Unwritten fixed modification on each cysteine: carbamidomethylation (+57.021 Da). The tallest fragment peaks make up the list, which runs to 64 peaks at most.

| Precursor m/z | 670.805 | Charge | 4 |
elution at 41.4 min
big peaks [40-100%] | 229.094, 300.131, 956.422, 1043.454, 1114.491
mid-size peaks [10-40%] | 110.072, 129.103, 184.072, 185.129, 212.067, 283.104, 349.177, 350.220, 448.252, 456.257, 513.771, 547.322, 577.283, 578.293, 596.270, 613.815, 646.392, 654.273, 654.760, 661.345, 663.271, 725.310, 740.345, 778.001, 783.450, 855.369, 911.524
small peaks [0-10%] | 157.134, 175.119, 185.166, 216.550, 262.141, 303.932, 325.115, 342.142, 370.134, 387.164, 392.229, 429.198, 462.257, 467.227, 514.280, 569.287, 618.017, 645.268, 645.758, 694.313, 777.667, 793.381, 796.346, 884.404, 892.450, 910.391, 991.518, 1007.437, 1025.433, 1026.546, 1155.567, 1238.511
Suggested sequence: LVHPTDKYSNKDCPDNAEEYER [highly likely, 90%]
Molecular formula: C113H170N32O42S
Monoisotopic mass: 2679.1871 Da
Bonds covered: 9 of 21
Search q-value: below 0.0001
Protein: Cytoplasmic FMR1-interacting protein 1 (Cyfip1, Q7TMB8)
Species: Mus musculus
Observed mass: 2679.191 Da
Stretches of unproven order: L1-H3, P4-N10, K11-P14, Y20-E21
Peak identities:
175.12,y1
467.23,y3
596.27,y4
725.31,y5
796.35,y6
910.39,y7
1025.43,y8
777.67,y19(3+)
350.22,b3
1155.57,b10
578.29,b10(2+)
569.29,b10-18(2+)
185.17,a2
110.07,imm(H)
778.00,y19(3+) 13C
Likely co-fragmented peptide: NNASTDYDLSDK (2+, m/z 671.79): b2 229.09, y2 262.14, b3 300.13, b4 387.16, y4 462.26, y5 577.28, y6 740.35, y7 855.37, y8 956.42, y9 1043.45, y10 1114.49

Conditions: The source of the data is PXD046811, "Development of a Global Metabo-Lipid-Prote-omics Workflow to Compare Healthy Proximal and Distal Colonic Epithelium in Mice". Sample source (organism): Mus musculus. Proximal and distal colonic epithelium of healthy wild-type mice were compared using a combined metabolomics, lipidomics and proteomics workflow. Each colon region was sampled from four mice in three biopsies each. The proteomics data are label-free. enzyme=trypsin. Instrument: Q Exactive HF-X (fragmentation by HCD).